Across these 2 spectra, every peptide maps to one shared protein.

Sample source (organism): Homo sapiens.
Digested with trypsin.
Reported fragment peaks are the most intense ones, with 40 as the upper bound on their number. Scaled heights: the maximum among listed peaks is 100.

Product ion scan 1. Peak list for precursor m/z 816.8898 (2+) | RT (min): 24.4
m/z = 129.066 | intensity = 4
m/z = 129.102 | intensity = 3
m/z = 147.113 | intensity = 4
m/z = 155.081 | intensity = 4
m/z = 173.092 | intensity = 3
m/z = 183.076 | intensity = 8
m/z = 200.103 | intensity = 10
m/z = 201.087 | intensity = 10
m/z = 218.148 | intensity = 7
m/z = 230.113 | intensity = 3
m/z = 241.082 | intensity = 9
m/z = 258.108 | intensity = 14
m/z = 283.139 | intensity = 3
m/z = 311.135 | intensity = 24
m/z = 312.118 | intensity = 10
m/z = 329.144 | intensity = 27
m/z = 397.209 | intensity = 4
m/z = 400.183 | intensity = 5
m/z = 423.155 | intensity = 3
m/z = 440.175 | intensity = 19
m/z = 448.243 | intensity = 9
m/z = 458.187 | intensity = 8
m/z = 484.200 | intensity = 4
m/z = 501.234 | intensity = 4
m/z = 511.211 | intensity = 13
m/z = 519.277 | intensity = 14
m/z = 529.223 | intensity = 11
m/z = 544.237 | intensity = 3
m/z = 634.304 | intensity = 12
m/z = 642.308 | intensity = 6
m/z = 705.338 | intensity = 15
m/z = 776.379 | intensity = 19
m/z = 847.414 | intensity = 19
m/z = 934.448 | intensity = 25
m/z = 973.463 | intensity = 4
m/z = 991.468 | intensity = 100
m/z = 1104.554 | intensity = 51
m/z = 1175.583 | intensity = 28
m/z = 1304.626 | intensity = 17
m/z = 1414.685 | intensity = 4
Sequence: EAQQ[Deamidated]ALGSAAADATEAK (99%)
Annotation:
m/z = 129.066 | intensity = 4 | ann = n/a
m/z = 129.102 | intensity = 3 | ann = y1-H2O
m/z = 147.113 | intensity = 4 | ann = y1
m/z = 155.081 | intensity = 4 | ann = n/a
m/z = 173.092 | intensity = 3 | ann = a2
m/z = 183.076 | intensity = 8 | ann = b2-H2O
m/z = 200.103 | intensity = 10 | ann = int. AQ
m/z = 201.087 | intensity = 10 | ann = b2
m/z = 218.148 | intensity = 7 | ann = y2
m/z = 230.113 | intensity = 3 | ann = int. SAA
m/z = 241.082 | intensity = 9 | ann = n/a
m/z = 258.108 | intensity = 14 | ann = int. QQ[Deamidated]
m/z = 283.139 | intensity = 3 | ann = n/a
m/z = 311.135 | intensity = 24 | ann = b3-H2O
m/z = 312.118 | intensity = 10 | ann = b3-NH3
m/z = 329.144 | intensity = 27 | ann = b3
m/z = 397.209 | intensity = 4 | ann = n/a
m/z = 400.183 | intensity = 5 | ann = int. AQQ[Deamidated]A
m/z = 423.155 | intensity = 3 | ann = n/a
m/z = 440.175 | intensity = 19 | ann = b4-H2O
m/z = 448.243 | intensity = 9 | ann = y4
m/z = 458.187 | intensity = 8 | ann = b4
m/z = 484.200 | intensity = 4 | ann = n/a
m/z = 501.234 | intensity = 4 | ann = n/a
m/z = 511.211 | intensity = 13 | ann = b5-H2O
m/z = 519.277 | intensity = 14 | ann = y5
m/z = 529.223 | intensity = 11 | ann = b5
m/z = 544.237 | intensity = 3 | ann = n/a
m/z = 634.304 | intensity = 12 | ann = y6
m/z = 642.308 | intensity = 6 | ann = b6
m/z = 705.338 | intensity = 15 | ann = y7
m/z = 776.379 | intensity = 19 | ann = y8
m/z = 847.414 | intensity = 19 | ann = y9
m/z = 934.448 | intensity = 25 | ann = y10
m/z = 973.463 | intensity = 4 | ann = y11-H2O
m/z = 991.468 | intensity = 100 | ann = y11
m/z = 1104.554 | intensity = 51 | ann = y12
m/z = 1175.583 | intensity = 28 | ann = y13
m/z = 1304.626 | intensity = 17 | ann = y14
m/z = 1414.685 | intensity = 4 | ann = y15-H2O

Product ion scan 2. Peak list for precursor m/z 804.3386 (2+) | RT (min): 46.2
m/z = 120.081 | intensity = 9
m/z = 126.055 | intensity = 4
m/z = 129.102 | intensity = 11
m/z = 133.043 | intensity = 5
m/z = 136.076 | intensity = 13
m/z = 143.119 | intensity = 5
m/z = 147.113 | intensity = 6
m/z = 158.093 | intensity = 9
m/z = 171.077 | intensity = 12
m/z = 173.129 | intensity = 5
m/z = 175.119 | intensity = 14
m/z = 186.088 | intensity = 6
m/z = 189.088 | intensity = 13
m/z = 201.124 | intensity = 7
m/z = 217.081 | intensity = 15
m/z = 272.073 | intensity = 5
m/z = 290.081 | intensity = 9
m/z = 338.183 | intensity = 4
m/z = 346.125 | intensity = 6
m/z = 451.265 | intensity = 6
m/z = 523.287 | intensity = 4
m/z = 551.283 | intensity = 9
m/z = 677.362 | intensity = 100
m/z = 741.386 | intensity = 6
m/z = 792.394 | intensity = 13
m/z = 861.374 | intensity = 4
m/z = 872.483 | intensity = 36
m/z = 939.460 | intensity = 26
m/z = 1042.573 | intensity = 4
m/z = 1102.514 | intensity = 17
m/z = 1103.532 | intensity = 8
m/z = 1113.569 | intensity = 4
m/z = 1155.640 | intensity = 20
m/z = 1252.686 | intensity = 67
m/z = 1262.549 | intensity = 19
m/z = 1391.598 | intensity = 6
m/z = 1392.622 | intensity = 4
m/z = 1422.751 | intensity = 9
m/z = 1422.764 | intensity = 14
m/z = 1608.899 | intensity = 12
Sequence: SQ[Deamidated]EC[Carbamidomethyl]YFDPELYR (98%)
Annotation:
m/z = 120.081 | intensity = 9 | ann = imm F
m/z = 126.055 | intensity = 4 | ann = n/a
m/z = 129.102 | intensity = 11 | ann = n/a
m/z = 133.043 | intensity = 5 | ann = imm C(cam)
m/z = 136.076 | intensity = 13 | ann = imm Y
m/z = 143.119 | intensity = 5 | ann = n/a
m/z = 147.113 | intensity = 6 | ann = n/a
m/z = 158.093 | intensity = 9 | ann = y1-NH3
m/z = 171.077 | intensity = 12 | ann = n/a
m/z = 173.129 | intensity = 5 | ann = n/a
m/z = 175.119 | intensity = 14 | ann = y1
m/z = 186.088 | intensity = 6 | ann = n/a
m/z = 189.088 | intensity = 13 | ann = a2
m/z = 201.124 | intensity = 7 | ann = n/a
m/z = 217.081 | intensity = 15 | ann = b2
m/z = 272.073 | intensity = 5 | ann = int. EC[Carbamidomethyl]-H2O
m/z = 290.081 | intensity = 9 | ann = int. EC[Carbamidomethyl]
m/z = 338.183 | intensity = 4 | ann = y2
m/z = 346.125 | intensity = 6 | ann = b3
m/z = 451.265 | intensity = 6 | ann = y3
m/z = 523.287 | intensity = 4 | ann = n/a
m/z = 551.283 | intensity = 9 | ann = n/a
m/z = 677.362 | intensity = 100 | ann = y5
m/z = 741.386 | intensity = 6 | ann = n/a
m/z = 792.394 | intensity = 13 | ann = y6
m/z = 861.374 | intensity = 4 | ann = n/a
m/z = 872.483 | intensity = 36 | ann = n/a
m/z = 939.460 | intensity = 26 | ann = y7
m/z = 1042.573 | intensity = 4 | ann = n/a
m/z = 1102.514 | intensity = 17 | ann = y8
m/z = 1103.532 | intensity = 8 | ann = n/a
m/z = 1113.569 | intensity = 4 | ann = n/a
m/z = 1155.640 | intensity = 20 | ann = n/a
m/z = 1252.686 | intensity = 67 | ann = n/a
m/z = 1262.549 | intensity = 19 | ann = y9
m/z = 1391.598 | intensity = 6 | ann = y10
m/z = 1392.622 | intensity = 4 | ann = n/a
m/z = 1422.751 | intensity = 9 | ann = n/a
m/z = 1422.764 | intensity = 14 | ann = n/a
m/z = 1608.899 | intensity = 12 | ann = n/a

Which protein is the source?
Laminin subunit gamma-1 (LAMC1, P11047).